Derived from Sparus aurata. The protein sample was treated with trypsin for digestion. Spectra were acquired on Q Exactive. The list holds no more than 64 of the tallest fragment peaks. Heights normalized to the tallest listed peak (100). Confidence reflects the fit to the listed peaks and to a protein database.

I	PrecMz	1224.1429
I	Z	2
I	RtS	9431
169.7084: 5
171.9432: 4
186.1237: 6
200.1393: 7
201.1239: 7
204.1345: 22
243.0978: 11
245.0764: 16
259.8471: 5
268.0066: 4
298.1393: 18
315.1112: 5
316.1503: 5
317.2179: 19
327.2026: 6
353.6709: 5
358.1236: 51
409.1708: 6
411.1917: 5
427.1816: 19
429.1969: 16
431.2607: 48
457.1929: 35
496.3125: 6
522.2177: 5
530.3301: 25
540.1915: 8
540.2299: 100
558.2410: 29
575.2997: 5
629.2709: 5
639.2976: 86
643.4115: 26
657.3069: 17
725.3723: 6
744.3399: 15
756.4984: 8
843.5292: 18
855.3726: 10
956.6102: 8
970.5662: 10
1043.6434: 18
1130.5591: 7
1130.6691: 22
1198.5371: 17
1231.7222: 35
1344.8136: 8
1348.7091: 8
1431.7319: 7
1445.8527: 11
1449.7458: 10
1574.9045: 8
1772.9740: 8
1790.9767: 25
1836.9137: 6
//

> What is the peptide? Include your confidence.
#1 (ac)-AEDVTVSEETLTSSLSLLVNLGK (99%)

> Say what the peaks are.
[(186.12, "y2-H2O"), (201.12, "int(VT)"), (204.13, "y2"), (243.10, "b2"), (245.08, "int(ED)"), (298.14, "int(DVT-H2O)"), (316.15, "int(DVT)"), (317.22, "y3"), (327.20, "int(LVN)"), (358.12, "b3"), (429.20, "a4"), (431.26, "y4"), (457.19, "b4"), (530.33, "y5"), (540.23, "b5-H2O"), (558.24, "b5"), (639.30, "b6-H2O"), (643.41, "y6"), (657.31, "b6"), (744.34, "b7"), (756.50, "y7"), (843.53, "y8"), (855.37, "b8-H2O"), (956.61, "y9"), (1043.64, "y10"), (1130.67, "y11"), (1198.54, "b11-H2O"), (1231.72, "y12"), (1344.81, "y13"), (1445.85, "y14"), (1574.90, "y15"), (1772.97, "y17-H2O"), (1790.98, "y17")]

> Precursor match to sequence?
theoretical_mz=1224.1418; error=+0.9 ppm.

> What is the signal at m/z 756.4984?
m/z 756.4984 is labelled y7, which refers to the last 7 residues (LLVNLGK), charge 1+.

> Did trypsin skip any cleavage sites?
There are none.